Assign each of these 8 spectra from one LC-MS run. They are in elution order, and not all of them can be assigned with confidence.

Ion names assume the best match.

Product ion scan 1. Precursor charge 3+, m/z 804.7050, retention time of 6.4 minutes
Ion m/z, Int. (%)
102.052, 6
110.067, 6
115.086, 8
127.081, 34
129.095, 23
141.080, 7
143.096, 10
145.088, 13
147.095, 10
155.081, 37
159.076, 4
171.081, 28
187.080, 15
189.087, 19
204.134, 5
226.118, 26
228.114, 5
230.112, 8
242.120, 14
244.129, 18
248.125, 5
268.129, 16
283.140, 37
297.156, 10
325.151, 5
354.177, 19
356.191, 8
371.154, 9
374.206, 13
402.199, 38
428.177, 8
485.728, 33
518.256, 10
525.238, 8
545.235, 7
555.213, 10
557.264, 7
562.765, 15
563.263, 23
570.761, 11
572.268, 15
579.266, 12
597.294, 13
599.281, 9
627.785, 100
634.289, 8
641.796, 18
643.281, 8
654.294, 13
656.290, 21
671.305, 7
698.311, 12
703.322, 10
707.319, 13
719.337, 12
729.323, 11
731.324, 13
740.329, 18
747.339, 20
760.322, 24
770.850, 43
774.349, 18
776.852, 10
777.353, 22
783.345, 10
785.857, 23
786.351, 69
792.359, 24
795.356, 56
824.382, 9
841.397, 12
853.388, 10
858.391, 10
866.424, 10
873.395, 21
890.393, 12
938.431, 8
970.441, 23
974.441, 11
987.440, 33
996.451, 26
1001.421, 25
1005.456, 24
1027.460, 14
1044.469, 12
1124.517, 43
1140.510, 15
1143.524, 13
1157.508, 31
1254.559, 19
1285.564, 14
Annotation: nothing assigned
Top hit: unknown
Observed mass: 2411.093 Da

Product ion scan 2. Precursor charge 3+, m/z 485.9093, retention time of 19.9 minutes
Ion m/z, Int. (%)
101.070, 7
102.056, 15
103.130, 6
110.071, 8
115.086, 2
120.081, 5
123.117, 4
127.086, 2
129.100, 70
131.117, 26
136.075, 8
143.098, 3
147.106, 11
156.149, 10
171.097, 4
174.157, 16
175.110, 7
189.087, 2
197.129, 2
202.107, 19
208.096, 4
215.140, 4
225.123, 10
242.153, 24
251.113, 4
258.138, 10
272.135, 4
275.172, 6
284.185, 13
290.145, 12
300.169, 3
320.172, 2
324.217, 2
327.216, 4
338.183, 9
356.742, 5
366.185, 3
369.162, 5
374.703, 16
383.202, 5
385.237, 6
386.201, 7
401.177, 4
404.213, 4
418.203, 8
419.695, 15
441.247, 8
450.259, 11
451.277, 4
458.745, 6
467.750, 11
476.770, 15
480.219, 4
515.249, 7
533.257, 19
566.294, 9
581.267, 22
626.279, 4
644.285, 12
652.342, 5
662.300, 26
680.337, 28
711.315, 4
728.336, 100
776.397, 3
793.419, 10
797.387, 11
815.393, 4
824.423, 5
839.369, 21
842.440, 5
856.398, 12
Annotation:
ion	m/z
Q immonium	101.07
E immonium	102.06
H immonium	110.07
y2	275.17
b3-H2O	320.17
b3	338.18
y3-H2O	386.20
y3	404.21
y4-H2O	515.25
y4	533.26
b5	566.29
y5-H2O	644.29
a6	652.34
y5	662.30
b6	680.34
b7-NH3	776.40
b7	793.42
Top hit: SLHLDNLEEEQK picked at isotope +1
ID confidence: very high
Also possible: none in contention
Chemical formula: C61H99N17O24; Calculated monoisotopic mass: 1453.7049 Da; Bond coverage: 7 of 11; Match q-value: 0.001; Protein match: Putative aryl-alcohol dehydrogenase AAD16 (AAD16, Q02895); Species: Saccharomyces cerevisiae; Observed mass: 1454.706 Da (M+1 peak)

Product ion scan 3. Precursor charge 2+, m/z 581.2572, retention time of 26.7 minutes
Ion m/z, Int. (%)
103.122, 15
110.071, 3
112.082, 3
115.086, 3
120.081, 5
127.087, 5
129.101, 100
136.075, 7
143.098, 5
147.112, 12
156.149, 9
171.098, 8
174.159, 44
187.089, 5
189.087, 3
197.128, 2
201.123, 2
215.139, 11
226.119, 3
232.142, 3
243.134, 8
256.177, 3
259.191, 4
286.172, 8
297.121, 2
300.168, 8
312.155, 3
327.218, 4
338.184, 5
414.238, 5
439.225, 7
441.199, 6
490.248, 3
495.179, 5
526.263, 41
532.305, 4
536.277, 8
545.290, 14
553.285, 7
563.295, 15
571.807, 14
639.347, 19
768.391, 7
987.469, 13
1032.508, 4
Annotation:
ion	m/z
Y immonium	136.08
a2	215.14
b2	243.13
y2	338.18
y4	526.26
y5	639.35
y6	768.39
Top hit: LEC[+45.9877]EISTYR picked at isotope +2
ID confidence: high
Also possible: none in contention
Chemical formula: C48H78N12O17S2; Calculated monoisotopic mass: 1158.5049 Da; Bond coverage: 5 of 8; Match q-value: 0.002; Observed mass: 1160.500 Da (M+2 peak)

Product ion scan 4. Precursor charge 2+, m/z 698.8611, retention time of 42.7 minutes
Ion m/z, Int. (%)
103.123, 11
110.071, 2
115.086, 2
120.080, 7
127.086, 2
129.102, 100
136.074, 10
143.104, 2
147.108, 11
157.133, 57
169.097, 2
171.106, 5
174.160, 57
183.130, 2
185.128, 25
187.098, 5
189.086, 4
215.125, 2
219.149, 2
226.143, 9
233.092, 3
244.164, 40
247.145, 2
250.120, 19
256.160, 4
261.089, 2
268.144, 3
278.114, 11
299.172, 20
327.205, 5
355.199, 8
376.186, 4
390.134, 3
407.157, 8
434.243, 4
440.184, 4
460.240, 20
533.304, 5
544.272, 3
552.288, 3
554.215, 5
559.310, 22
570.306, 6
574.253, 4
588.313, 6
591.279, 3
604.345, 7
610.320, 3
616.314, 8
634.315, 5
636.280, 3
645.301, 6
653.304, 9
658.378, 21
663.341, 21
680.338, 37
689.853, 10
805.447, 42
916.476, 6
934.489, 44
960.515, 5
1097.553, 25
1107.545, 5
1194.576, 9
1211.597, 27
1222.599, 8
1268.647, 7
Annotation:
ion	m/z
F immonium	120.08
y1-H2O	129.10
Y immonium	136.07
a2	157.13
b2	185.13
internal FV-CO	219.15
y2	244.16
internal FV	247.15
internal NY-CO	250.12
internal NY	278.11
b3	299.17
y3-H2O	355.20
internal EFV	376.19
internal NYE	407.16
internal YEF	440.18
y4	460.24
y5	559.31
b5-NH3	574.25
b5	591.28
y6	658.38
p-NH3++	689.85
y7	805.45
y8-H2O	916.48
y8	934.49
y9	1097.55
y10-NH3	1194.58
y10	1211.60
Top hit: ALNYEFVVSEPK picked at isotope +1
ID confidence: very high
Also possible: none in contention
Chemical formula: C65H98N14O20; Calculated monoisotopic mass: 1394.7082 Da; Bond coverage: 8 of 11; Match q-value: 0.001; Protein match: Signaling mucin MSB2 (MSB2, P32334); Species: Saccharomyces cerevisiae; Observed mass: 1395.708 Da (M+1 peak)

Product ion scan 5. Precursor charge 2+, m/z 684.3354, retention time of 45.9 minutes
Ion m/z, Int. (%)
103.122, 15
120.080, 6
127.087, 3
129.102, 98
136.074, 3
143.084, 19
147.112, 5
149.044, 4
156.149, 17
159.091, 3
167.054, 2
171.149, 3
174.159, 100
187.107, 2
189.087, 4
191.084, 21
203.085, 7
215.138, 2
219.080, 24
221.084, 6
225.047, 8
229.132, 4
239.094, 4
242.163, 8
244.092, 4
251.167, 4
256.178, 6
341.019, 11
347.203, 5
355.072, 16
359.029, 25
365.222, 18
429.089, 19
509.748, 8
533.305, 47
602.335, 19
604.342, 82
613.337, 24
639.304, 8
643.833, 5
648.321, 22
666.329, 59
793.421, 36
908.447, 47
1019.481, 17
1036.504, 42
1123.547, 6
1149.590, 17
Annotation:
ion	m/z
F immonium	120.08
a2	191.08
b2	219.08
y3	347.20
y9-H2O++	509.75
y7	793.42
y8	908.45
y9-NH3	1019.48
y9	1036.50
y10	1149.59
Top hit: SMIQN[+0.9840]GFEIATR
ID confidence: high
Also possible: none in contention
Chemical formula: C58H94N16O20S; Calculated monoisotopic mass: 1366.6551 Da; Bond coverage: 5 of 11; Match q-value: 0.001; Protein match: Lysophospholipase 3 (PLB3, Q08108); Species: Saccharomyces cerevisiae; Observed mass: 1366.656 Da

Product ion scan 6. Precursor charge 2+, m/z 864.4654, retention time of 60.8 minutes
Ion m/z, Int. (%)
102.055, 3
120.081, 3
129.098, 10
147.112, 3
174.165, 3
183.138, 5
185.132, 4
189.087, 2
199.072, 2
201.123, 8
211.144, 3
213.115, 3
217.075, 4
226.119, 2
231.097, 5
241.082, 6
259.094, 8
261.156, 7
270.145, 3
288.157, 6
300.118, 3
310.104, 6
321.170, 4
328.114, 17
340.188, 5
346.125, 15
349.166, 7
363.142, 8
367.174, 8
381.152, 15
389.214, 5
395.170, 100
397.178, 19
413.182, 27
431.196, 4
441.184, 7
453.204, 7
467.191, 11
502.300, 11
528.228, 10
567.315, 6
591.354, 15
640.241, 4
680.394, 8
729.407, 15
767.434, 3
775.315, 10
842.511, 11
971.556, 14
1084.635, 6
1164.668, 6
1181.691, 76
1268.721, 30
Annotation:
ion	m/z
a1	102.06
y1	147.11
internal SL	201.12
internal PL	211.14
a2	231.10
b2-H2O	241.08
b2	259.09
y2	261.16
internal SLS-H2O	270.15
internal SLS	288.16
b3-H2O	328.11
internal PLE	340.19
b3	346.13
y3	389.21
y4	502.30
b5-H2O	528.23
internal PLELN	567.32
y10++	591.35
internal PLELNI	680.39
y7	842.51
y8	971.56
y9	1084.64
y10-NH3	1164.67
y10	1181.69
y11	1268.72
Top hit: EESLSPLELNILQNK picked at isotope +1
ID confidence: very high
Also possible: none in contention
Chemical formula: C75H127N19O27; Calculated monoisotopic mass: 1725.9149 Da; Bond coverage: 11 of 14; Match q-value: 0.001; Protein match: Glucan 1,3-beta-glucosidase 2 (EXG2, P52911); Species: Saccharomyces cerevisiae; Observed mass: 1726.916 Da (M+1 peak)

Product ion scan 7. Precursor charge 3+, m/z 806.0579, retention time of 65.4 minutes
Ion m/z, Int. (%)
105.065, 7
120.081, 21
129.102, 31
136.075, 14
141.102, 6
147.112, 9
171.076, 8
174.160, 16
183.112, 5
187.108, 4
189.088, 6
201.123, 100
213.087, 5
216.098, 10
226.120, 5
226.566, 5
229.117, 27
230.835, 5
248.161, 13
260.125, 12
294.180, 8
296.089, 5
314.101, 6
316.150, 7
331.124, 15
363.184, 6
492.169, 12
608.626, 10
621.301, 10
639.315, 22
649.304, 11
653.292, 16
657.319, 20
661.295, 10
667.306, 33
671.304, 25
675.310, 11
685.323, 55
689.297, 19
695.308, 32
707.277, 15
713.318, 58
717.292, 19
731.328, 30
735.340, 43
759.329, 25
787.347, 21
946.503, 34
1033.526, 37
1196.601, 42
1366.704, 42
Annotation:
ion	m/z
F immonium	120.08
y1-H2O	129.10
Y immonium	136.08
y1	147.11
a2	201.12
b2	229.12
y2	248.16
b3	316.15
internal SQD	331.12
y3	363.18
internal DFND	492.17
y8	946.50
y9	1033.53
y10	1196.60
y12	1366.70
Top hit: DLSQDFNDIAVYSPNPFKDTK picked at isotope +2
ID confidence: high
Also possible: none in contention
Chemical formula: C108H160N26O37; Calculated monoisotopic mass: 2413.1438 Da; Bond coverage: 9 of 20; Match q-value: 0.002; Protein match: Lysophospholipase 3 (PLB3, Q08108); Species: Saccharomyces cerevisiae; Observed mass: 2415.152 Da (M+2 peak)

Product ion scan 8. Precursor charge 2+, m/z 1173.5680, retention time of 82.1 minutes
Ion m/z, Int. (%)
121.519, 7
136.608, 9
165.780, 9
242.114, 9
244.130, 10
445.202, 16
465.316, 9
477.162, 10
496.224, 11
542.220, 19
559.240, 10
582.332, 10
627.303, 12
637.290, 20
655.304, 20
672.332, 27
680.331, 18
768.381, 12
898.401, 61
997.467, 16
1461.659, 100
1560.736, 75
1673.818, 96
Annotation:
ion	m/z
b3-H2O	242.11
b5	445.20
b6-NH3	542.22
b6	559.24
b7-NH3	655.30
b7	672.33
y6	680.33
b8-NH3	768.38
y8	898.40
y9	997.47
y13	1461.66
y14	1560.74
y15	1673.82
Top hit: ASTNANILVTDTFVSMGEEFAK picked at isotope +1
ID confidence: high
Also possible: none in contention
Chemical formula: C102H161N25O36S; Calculated monoisotopic mass: 2344.1257 Da; Bond coverage: 8 of 21; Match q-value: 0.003; Protein match: Ornithine carbamoyltransferase (ARG3, P05150); Species: Saccharomyces cerevisiae; Observed mass: 2345.121 Da (M+1 peak)

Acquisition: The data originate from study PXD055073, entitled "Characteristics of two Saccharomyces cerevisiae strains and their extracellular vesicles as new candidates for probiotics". This one is from Saccharomyces cerevisiae. The study compares the probiotic properties of two Saccharomyces cerevisiae strains with a commercial probiotic yeast (S. boulardii) and characterises their extracellular vesicles. The vesicles were isolated by multistep filtration and their protein cargo was profiled by LC-MS/MS to find extracellular vesicle marker proteins. Dried EV pellets were lysed in SDS/TCEP, alkylated with MMTS, processed by SP3 and digested with trypsin. Peptides ran on an Evosep One with an 88-min C18 gradient and an Orbitrap Exploris 480, positive-mode DDA with HCD. The sample: material: extracellular vesicles. Cleaved with trypsin.